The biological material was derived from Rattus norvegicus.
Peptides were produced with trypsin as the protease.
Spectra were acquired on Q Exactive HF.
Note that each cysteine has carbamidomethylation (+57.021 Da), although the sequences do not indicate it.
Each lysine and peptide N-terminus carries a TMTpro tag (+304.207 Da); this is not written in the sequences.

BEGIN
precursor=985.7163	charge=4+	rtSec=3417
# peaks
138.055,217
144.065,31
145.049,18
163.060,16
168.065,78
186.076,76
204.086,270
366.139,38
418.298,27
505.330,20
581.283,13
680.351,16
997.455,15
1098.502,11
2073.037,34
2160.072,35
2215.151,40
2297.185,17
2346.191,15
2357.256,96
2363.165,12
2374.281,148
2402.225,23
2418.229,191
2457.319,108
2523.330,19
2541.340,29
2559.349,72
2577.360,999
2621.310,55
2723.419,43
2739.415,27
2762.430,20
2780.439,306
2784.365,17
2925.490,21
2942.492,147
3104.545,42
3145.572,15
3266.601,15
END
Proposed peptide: ISPGKN[+1565.5601]ATGMEVGWYR
Est. probability: 90%
Modifications: an N-glycan of composition HexNAc3Hex5Fuc1 on N6; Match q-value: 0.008; From protein: Myelin-oligodendrocyte glycoprotein (Mog, Q63345); Residues: 53-68; Neutral mass: 3938.836 Da
Ions assigned:
ox HexNAc fragment: 138.06
ox HexNAc fragment: 144.07
ox HexNAc-2H2O: 168.07
ox HexNAc-H2O: 186.08
ox HexNAc: 204.09
ox HexHexNAc: 366.14
b1: 418.30
b2: 505.33
y4: 581.28
y5: 680.35
y8: 997.46
y9: 1098.50
Y0: 2374.28
Y1: 2577.36
Y1+Fuc: 2723.42
Y2: 2780.44
Y3: 2942.49
Y4: 3104.55
Y5: 3266.60